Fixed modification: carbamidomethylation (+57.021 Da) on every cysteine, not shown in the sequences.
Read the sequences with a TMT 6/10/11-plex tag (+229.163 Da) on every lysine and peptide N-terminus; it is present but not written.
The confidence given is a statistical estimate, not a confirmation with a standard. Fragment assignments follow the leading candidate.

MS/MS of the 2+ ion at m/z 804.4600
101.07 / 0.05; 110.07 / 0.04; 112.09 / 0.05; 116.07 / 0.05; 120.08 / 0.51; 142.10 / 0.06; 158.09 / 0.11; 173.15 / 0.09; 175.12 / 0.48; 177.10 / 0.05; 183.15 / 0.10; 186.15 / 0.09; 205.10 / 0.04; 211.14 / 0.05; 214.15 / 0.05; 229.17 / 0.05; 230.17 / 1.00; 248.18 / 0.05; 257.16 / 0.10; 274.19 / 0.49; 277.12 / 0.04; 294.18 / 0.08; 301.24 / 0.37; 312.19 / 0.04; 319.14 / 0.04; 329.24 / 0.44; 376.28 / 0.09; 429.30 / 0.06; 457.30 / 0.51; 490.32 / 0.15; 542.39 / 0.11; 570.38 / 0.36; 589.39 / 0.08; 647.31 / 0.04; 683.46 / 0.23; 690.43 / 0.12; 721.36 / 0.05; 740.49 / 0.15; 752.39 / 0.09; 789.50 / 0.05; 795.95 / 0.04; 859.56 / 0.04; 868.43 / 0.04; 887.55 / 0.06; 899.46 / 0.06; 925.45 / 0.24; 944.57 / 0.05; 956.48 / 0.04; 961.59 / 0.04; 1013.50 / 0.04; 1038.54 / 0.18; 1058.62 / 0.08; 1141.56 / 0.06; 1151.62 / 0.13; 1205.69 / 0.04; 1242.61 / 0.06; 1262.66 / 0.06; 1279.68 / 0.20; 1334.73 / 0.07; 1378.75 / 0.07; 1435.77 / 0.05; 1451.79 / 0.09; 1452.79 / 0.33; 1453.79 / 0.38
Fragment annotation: 230.17 whole tag, 120.08 imm. F, 457.30 b2+, 274.19 y2+, 175.12 y1+, 329.24 b1+, 301.24 a1+, 570.38 b3+, 925.45 y8+, 683.46 b4+, 1279.68 y11+, 1038.54 y9+, 740.49 b5+, 1151.62 y10+, 158.09 y1-NH3+, 542.39 a3+, 257.16 y2-NH3+, 1058.62 b8+, 1334.73 b10+, 429.30 a2+, 1262.66 y11-NH3+, 887.55 b6+, 944.57 b7+, 721.36 y6+, 101.07 imm. Q, 112.09 imm. R-NH3, 177.10 int GF-CO, 319.14 int FGN, 205.10 int GF, 277.12 int FE, 868.43 y7+, 795.95 precursor-NH3++, 647.31 y5-NH3+, 1205.69 b9+, 859.56 a6+
Potential peptides:
1. VQLIGFGNFEVR [99%]
Modified residues: only the fixed ones | Calculated monoisotopic mass: 1606.9034 Da | Error: +1.3 ppm | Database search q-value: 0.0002 | Measured neutral mass: 1606.905 Da

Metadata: The enzyme used for digestion was trypsin. Mass spectrometer Q Exactive, fragmentation HCD.